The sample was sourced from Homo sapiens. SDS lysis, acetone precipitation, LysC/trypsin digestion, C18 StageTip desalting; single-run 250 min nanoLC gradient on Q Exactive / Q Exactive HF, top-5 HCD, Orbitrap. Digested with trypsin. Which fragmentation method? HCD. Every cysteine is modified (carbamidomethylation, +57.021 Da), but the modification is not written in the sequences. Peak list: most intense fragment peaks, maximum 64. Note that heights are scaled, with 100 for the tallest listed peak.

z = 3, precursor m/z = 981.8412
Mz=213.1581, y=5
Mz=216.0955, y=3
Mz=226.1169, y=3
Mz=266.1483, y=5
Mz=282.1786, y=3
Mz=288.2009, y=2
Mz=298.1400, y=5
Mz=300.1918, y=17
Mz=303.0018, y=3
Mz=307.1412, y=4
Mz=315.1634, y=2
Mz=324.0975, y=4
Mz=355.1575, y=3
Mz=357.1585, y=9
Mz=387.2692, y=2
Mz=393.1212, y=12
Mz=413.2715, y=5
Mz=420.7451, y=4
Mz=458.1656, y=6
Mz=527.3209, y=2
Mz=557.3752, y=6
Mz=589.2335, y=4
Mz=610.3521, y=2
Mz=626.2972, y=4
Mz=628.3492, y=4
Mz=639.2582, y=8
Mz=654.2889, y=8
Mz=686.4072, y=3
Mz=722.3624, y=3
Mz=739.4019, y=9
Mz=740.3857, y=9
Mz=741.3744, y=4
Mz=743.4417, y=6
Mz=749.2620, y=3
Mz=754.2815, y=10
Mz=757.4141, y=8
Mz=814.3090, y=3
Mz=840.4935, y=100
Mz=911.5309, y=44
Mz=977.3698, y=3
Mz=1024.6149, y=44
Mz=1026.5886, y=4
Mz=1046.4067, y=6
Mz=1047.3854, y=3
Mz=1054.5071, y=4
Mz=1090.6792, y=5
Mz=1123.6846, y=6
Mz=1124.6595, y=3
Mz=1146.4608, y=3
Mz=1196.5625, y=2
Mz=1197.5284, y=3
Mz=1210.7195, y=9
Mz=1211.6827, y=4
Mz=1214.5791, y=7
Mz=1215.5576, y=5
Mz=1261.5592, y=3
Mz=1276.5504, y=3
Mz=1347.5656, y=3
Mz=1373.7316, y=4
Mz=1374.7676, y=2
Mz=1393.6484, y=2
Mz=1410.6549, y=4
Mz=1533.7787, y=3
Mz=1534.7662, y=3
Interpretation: SLVLNTEPAECPVCYSVLAPGEAVVLR - firm, 99%
Molecular formula: C129H211N33O41S2
Error: +4.6 ppm
Intensity explained: 69%
Bonds covered: 15 of 26
From protein: RanBP-type and C3HC4-type zinc finger-containing protein 1 (RBCK1, Q9BYM8)
Location: 272-298
Organism: Homo sapiens
Precursor neutral mass: 2942.502 Da
Marked peaks:
213.1581: int. LV
226.1169: int. APG
282.1786: b3-H2O
288.2009: y2
298.1400: int. EPA
300.1918: b3
357.1585: int. CPV
387.2692: y3
413.2715: b4
420.7451: y8^2
527.3209: b5
557.3752: y5
610.3521: b6-H2O
654.2889: int. PAECPV
686.4072: y6
739.4019: b7-H2O
740.3857: b7-NH3
743.4417: y7
757.4141: b7
840.4935: y8
911.5309: y9
1024.6149: y10
1123.6846: y11
1196.5625: b11-H2O
1197.5284: b11-NH3
1210.7195: y12
1214.5791: b11
1393.6484: b13-NH3